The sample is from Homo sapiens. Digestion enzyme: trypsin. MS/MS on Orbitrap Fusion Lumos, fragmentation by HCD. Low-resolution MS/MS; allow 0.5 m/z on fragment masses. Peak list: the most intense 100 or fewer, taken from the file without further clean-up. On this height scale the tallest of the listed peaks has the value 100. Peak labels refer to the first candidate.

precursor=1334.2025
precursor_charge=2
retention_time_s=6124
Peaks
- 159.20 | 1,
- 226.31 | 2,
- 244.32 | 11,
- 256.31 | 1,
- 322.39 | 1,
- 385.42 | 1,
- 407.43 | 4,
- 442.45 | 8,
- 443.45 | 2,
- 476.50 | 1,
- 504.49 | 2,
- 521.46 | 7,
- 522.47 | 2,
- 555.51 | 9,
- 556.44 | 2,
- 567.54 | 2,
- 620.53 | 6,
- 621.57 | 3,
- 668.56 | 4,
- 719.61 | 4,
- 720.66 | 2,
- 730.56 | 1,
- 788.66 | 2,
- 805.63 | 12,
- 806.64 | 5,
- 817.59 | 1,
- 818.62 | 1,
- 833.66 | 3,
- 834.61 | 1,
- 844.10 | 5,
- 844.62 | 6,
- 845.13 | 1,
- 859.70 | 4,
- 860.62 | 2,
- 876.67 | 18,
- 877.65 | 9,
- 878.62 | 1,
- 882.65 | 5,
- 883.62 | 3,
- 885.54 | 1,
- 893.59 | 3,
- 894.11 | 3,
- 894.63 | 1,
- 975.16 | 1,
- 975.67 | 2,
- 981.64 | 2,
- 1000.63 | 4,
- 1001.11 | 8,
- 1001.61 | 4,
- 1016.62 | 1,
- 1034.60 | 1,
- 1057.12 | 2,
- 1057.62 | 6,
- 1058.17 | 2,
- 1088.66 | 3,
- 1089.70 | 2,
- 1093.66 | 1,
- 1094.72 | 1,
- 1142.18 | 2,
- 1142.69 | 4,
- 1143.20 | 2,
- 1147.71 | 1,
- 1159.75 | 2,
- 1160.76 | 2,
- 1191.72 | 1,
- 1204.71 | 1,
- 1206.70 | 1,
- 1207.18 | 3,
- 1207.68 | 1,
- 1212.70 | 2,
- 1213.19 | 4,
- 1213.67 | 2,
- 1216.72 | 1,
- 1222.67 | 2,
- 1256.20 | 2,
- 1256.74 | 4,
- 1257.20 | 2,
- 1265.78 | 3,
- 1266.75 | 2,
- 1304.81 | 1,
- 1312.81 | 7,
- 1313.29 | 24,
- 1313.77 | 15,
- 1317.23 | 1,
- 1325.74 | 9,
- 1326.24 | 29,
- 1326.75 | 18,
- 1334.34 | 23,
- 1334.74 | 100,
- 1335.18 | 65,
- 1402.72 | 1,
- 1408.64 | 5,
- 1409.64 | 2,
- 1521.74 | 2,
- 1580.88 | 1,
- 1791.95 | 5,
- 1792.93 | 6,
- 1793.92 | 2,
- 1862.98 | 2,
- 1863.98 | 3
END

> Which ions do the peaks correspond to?
imm. W (159.20), y2-H2O (226.31), y2 (244.32), b2 (256.31), b3 (385.42), y3 (407.43), b4 (442.45), b4 isotope (443.45), y4-NH3 (504.49), y4 (521.46), y4 isotope (522.47), b5 (555.51), b5 isotope (556.44), y5 (620.53), y5 isotope (621.57), b6 (668.56), y6 (719.61), y6 isotope (720.66), b14++ (730.56), b7 (805.63), b7 isotope (806.64), b16++ (844.10), b8 (876.67), b8 isotope (877.65), y7 (882.65), y7 isotope (883.62), b17++ (893.59), b18++ (975.16), y8 (981.64), y18++ (1000.63), y19++ (1057.12), b10 (1088.66), b10 isotope (1089.70), y9 (1094.72), y21++ (1142.18), b11 (1159.75), b11 isotope (1160.76), y10-NH3 (1191.72), y22++ (1206.70), b12 (1216.72), y11 (1265.78), y11 isotope (1266.75), y16 (1791.95), y16 isotope (1792.93), y17 (1862.98), y17 isotope (1863.98)

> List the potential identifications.
(carb)-LVEGILHAPDAGWGNLVYVVNYPK (85%) / other (15%)

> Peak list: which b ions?
b2, b3, b4, b5, b6, b7, b8, b10, b11, b12, b14, b16, b17 and b18.

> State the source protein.
TAR DNA-binding protein 43 (TARDBP, Q13148), residues 56 to 79.